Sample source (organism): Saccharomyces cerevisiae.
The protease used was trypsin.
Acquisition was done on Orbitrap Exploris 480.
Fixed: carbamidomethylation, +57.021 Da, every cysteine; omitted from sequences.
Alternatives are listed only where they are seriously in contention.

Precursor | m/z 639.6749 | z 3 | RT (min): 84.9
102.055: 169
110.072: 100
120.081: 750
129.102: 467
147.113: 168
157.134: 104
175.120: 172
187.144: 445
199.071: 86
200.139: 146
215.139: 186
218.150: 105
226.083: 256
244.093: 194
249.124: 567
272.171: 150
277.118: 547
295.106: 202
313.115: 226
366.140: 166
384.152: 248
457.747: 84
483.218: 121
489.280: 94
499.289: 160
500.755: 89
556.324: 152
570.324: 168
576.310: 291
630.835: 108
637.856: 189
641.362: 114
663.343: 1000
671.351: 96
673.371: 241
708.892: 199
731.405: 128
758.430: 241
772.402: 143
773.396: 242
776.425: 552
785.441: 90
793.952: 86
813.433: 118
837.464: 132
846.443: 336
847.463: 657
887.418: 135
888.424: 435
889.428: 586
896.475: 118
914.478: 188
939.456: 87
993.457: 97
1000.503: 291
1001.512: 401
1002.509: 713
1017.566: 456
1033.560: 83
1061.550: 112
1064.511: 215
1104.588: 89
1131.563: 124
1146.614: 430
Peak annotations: [(663.343, "y6"), (847.463, "y8"), (776.425, "y7"), (1017.566, "y10"), (1146.614, "y11"), (576.310, "y5"), (226.083, "b2-H2O"), (384.152, "b4-H2O"), (673.371, "y13++"), (758.430, "y15++"), (313.115, "b3-H2O"), (708.892, "y14++"), (244.093, "b2"), (637.856, "y12++"), (175.120, "y1"), (102.055, "a1"), (837.464, "y17++"), (483.218, "b5-H2O"), (671.351, "b14++"), (489.280, "y4"), (785.441, "y16-NH3++"), (939.456, "b10-H2O"), (793.952, "y16++")]
Proposed peptide: ENSAVAAKEGLALSSNISR
Confidence: firm, 99%
Lower-ranked matches: nothing close
PTMs: none
Monoisotopic mass: 1915.9963 Da
Mass error: +3.4 ppm
Backbone bonds with an ion: 14 of 18
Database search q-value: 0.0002
Measured neutral mass: 1916.003 Da
Order taken from the database: E1-N2, G10-L11, N16-S18